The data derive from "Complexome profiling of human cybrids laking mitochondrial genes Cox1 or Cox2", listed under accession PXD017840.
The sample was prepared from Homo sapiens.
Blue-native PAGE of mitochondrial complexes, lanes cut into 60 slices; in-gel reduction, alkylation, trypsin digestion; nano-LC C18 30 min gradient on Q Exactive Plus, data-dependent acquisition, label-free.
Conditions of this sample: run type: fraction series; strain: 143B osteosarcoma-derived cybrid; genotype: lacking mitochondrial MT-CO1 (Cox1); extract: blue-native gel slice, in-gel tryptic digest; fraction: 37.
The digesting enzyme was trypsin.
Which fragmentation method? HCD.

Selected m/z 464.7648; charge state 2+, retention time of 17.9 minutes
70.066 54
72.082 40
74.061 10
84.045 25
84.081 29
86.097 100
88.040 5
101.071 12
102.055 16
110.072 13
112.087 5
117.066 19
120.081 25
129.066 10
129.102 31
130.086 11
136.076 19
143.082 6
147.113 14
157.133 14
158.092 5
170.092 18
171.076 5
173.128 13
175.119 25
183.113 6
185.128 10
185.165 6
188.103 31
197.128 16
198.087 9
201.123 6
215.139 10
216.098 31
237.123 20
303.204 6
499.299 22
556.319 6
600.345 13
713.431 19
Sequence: [Carbamidomethyl]-SAITPGGLR
How sure: 0.65
Other possibilities: anything else (prob. 0.35)
Fragment assignments:
175.12,y1
499.30,y5
600.35,y6
713.43,y7
216.10,b2
158.09,y1-NH3
198.09,b2-H2O
117.07,a1
188.10,a2
157.13,int AI-CO
185.13,int AI
197.13,int IT-H2O
215.14,int IT
70.07,imm(P)
74.06,imm(T)
86.10,imm(L/I)
112.09,imm(R-NH3)